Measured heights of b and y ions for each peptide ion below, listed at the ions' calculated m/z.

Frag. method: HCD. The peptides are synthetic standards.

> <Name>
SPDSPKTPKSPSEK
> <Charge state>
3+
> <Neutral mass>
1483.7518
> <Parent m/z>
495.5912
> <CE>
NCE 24
# ProductMz;rel_int (%);label
147.113;9.2;y1
185.092;21.1;b2
274.140;3.9;y5 2+
300.119;13.2;b3
357.177;2.6;b7 2+
386.714;17.1;y7 2+
387.151;7.9;b4
437.237;7.9;y8 2+
460.240;7.9;y4
469.751;13.2;b9 2+
501.285;1.3;y9 2+
513.267;7.9;b10 2+
547.272;15.8;y5
549.811;27.6;y10 2+
593.327;35.5;y11 2+
605.309;1.3;b12 2+
612.299;3.9;b6
650.841;100.0;y12 2+
669.830;21.1;b13 2+
675.367;2.6;y6
699.367;13.2;y13 2+
713.346;7.9;b7
772.420;6.6;y7
873.468;1.3;y8
938.494;1.3;b9
$$$$

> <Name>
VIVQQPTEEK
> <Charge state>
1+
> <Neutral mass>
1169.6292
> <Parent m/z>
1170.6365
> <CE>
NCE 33
# ProductMz;rel_int (%);label
147.113;1.0;y1
213.160;18.0;b2
276.155;8.0;y2
312.228;9.0;b3
405.198;5.0;y3
440.287;11.0;b4
506.246;4.0;y4
568.345;10.0;b5
603.298;100.0;y5
731.357;4.0;y6
859.416;9.0;y7
958.484;10.0;y8
1071.568;3.0;y9
$$$$

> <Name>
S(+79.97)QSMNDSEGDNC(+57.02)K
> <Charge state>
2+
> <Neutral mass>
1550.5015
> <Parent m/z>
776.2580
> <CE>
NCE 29
# ProductMz;rel_int (%);label
147.113;9.0;y1
296.064;26.0;b2
307.143;22.0;y2
383.096;22.0;b3
421.186;30.0;y3
536.213;9.0;y4
593.235;44.0;y5
628.730;9.0;y11 2+
722.277;19.0;y6
809.309;58.0;y7
924.336;45.0;y8
1038.379;100.0;y9
1169.420;41.0;y10
1256.452;53.0;y11
$$$$

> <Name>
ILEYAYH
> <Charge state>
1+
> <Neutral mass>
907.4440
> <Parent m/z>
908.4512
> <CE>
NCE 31
# ProductMz;rel_int (%);label
156.077;100.0;y1
227.175;33.0;b2
319.140;84.0;y2
356.218;37.0;b3
390.177;32.0;y3
519.281;14.0;b4
553.241;23.0;y4
590.318;18.0;b5
682.283;12.0;y5
753.382;6.0;b6
795.367;7.0;y6
$$$$

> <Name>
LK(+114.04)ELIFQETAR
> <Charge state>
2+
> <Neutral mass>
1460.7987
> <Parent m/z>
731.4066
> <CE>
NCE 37
# ProductMz;rel_int (%);label
175.119;17.0;y1
246.156;6.0;y2
347.204;12.0;y3
356.229;10.0;b2
476.246;10.0;y4
485.272;24.0;b3
598.356;4.0;b4
604.305;13.0;y5
674.865;3.0;y10 2+
751.373;69.0;y6
864.457;50.0;y7
977.541;51.0;y8
1106.584;100.0;y9
1348.722;4.0;y10
$$$$

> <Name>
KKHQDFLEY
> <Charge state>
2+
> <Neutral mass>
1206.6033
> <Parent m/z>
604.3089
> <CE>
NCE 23
# ProductMz;rel_int (%);label
182.081;8.0;y1
257.197;8.0;b2
311.124;7.0;y2
394.256;3.0;b3
424.208;2.0;y3
449.251;12.0;b7 2+
513.772;100.0;b8 2+
522.315;3.0;b4
571.276;2.0;y4
637.342;4.0;b5
784.410;3.0;b6
814.362;1.0;y6
897.494;13.0;b7
951.421;6.0;y7
1026.537;5.0;b8
1079.516;1.0;y8
$$$$

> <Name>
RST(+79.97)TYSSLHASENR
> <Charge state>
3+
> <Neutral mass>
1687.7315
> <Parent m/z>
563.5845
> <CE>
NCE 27
# ProductMz;rel_int (%);label
175.119;7.0;y1
244.140;8.0;b2
289.162;27.0;y2
357.170;73.0;y6 2+
413.712;7.0;y7 2+
418.204;4.0;y3
425.154;7.0;b3
457.228;6.0;y8 2+
500.744;8.0;y9 2+
505.237;45.0;y4
526.202;3.0;b4
557.240;51.0;b9 2+
576.274;100.0;y5
582.276;5.0;y10 2+
592.758;16.0;b10 2+
632.799;33.0;y11 2+
636.274;6.0;b11 2+
689.265;4.0;b5
700.796;12.0;b12 2+
713.333;44.0;y6
723.306;2.0;y12 2+
826.417;3.0;y7
863.329;7.0;b7
913.449;3.0;y8
976.414;17.0;b8
1000.481;3.0;y9
$$$$

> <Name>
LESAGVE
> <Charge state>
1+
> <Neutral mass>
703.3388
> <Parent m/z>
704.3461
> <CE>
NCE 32
# ProductMz;rel_int (%);label
148.060;49.4;y1
243.134;100.0;b2
247.129;38.5;y2
304.150;27.5;y3
330.166;71.4;b3
375.187;17.6;y4
458.225;41.7;b5
462.219;23.1;y5
557.293;35.2;b6
$$$$

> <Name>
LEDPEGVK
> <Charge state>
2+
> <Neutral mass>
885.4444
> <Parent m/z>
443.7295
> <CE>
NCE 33
# ProductMz;rel_int (%);label
147.113;9.0;y1
243.134;16.0;b2
303.203;24.0;y3
358.161;6.0;b3
432.245;7.0;y4
529.298;100.0;y5
644.325;45.0;y6
773.368;37.0;y7
$$$$

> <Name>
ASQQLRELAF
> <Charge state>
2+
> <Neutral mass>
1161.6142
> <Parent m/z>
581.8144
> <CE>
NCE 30
# ProductMz;rel_int (%);label
159.076;27.0;b2
166.086;100.0;y1
237.123;60.0;y2
287.135;6.0;b3
342.693;5.0;b6 2+
407.214;32.0;b7 2+
415.194;11.0;b4
463.756;15.0;b8 2+
479.250;2.0;y4
499.275;6.0;b9 2+
502.780;3.0;y8 2+
528.278;7.0;b5
546.296;3.0;y9 2+
635.351;36.0;y5
684.379;15.0;b6
748.435;37.0;y6
813.421;47.0;b7
876.494;51.0;y7
926.505;64.0;b8
997.543;55.0;b9
1004.552;15.0;y8
1091.584;4.0;y9
$$$$

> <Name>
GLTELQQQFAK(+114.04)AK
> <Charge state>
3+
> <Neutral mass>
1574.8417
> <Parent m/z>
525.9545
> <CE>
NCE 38
# ProductMz;rel_int (%);label
147.113;19.0;y1
171.113;39.0;b2
218.150;42.0;y2
266.166;7.0;y4 2+
272.160;16.0;b3
339.700;2.0;y5 2+
401.203;9.0;b4
460.288;82.0;y3
531.325;100.0;y4
588.330;2.0;y9 2+
642.346;4.0;b6
678.393;72.0;y5
770.404;3.0;b7
806.452;19.0;y6
898.463;2.0;b8
934.510;14.0;y7
1045.531;7.0;b9
1062.569;5.0;y8
1175.653;3.0;y9
$$$$